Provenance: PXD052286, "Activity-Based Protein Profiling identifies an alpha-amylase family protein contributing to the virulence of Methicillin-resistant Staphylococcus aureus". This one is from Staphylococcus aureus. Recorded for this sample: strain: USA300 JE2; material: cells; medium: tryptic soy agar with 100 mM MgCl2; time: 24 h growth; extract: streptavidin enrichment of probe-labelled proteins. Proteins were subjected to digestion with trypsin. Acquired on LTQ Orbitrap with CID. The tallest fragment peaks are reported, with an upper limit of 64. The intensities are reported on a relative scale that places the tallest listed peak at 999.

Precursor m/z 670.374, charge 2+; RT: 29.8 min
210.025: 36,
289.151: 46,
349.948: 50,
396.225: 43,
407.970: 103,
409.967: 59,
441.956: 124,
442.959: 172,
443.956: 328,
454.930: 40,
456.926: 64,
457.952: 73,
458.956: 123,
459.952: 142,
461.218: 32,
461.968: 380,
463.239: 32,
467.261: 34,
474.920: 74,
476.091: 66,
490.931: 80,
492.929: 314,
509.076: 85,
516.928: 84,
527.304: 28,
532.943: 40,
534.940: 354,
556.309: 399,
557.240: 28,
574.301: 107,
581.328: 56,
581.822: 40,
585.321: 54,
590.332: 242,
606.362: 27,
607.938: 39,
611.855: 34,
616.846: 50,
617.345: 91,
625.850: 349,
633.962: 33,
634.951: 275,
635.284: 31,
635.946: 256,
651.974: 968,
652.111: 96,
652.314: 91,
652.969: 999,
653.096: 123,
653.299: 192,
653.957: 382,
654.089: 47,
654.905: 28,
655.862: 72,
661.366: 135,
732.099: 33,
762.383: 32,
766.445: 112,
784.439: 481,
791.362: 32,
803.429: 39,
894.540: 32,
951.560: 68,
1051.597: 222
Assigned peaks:
289.151	y3
396.225	int. PGIQ
467.261	int. PGIQA
556.309	y6
574.301	b6
581.328	b12-H2O++
581.822	b12-NH3++
585.321	y12++
590.332	b12++
606.362	int. PLPGIQ
616.846	b13-H2O++
625.850	b13++
661.366	precursor-H2O++
766.445	y8
784.439	b8
894.540	y9
951.560	y10
1051.597	b11
Plausible peptides:
- LGSMGKPLPGIQAA [confident]
PTMs: none
Chemical formula: C59H102N16O17S
Calculated mass: 1338.7330 Da
Intensity explained: 27%
Bond coverage: 8 of 13
Specificity: one end was not made by the enzyme